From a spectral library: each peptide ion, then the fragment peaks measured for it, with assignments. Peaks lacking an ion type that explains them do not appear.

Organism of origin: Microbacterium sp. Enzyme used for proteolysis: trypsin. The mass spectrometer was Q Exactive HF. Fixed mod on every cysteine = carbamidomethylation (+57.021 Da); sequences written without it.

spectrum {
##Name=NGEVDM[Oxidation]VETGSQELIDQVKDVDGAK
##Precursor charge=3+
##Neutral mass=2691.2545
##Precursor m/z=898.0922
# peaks
  187.07   5 = int. GE
  201.12   4 = y2-NH3
  218.15   3 = y2
  229.12   5 = int. EV
  258.11   3 = int. QE
  263.07   22 = int. DM[Oxidation]
  273.12   4 = a3
  275.17   46 = y3
  283.10   6 = b3-H2O
  284.09   18 = b3-NH3
  286.14   6 = int. GEV
  301.11   100 = b3
  362.14   20 = int. VDM[Oxidation]
  382.17   3 = b4-H2O
  383.16   4 = b4-NH3
  390.20   13 = y4
  400.18   8 = b4
  458.22   3 = int. SQEL
  489.27   15 = y5
  491.18   5 = int. EVDM[Oxidation]
  497.20   4 = b5-H2O
  498.18   4 = b5-NH3
  586.28   5 = y6-H2O
  604.29   15 = y6
  644.24   4 = b6-H2O
  645.22   7 = b6-NH3
  662.24   5 = b6
  732.39   17 = y7
  761.31   3 = b7
  831.46   11 = y8
  851.44   5 = y16^2+
  901.96   6 = y17^2+
  942.50   7 = y9-NH3
  957.48   4 = y18-H2O^2+
  959.51   13 = y9
  966.49   4 = y18^2+
  966.98   10 = y18^2+ isotope
  1016.01   5 = y19^2+
  1074.54   35 = y10
  1187.63   23 = y11
  1300.72   11 = y12
  1429.76   9 = y13
  1701.87   6 = y16
  1802.91   4 = y17
}
Chance of being right: 99%

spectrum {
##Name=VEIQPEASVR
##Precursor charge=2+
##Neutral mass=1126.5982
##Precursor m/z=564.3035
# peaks
  84.04   3 = E-H2O immonium
  86.10   85 = L/I immonium
  101.07   11 = Q immonium
  102.06   3 = E immonium
  112.09   2 = R-NH3 immonium
  175.12   17 = y1
  201.12   30 = a2
  229.12   63 = b2
  242.15   22 = int. IQ
  342.20   8 = b3
  371.19   3 = int. EIQ
  432.26   11 = y4
  658.35   100 = y6
  769.39   9 = y7-NH3
  786.41   18 = y7
  899.50   19 = y8
}
Chance of being right: 90%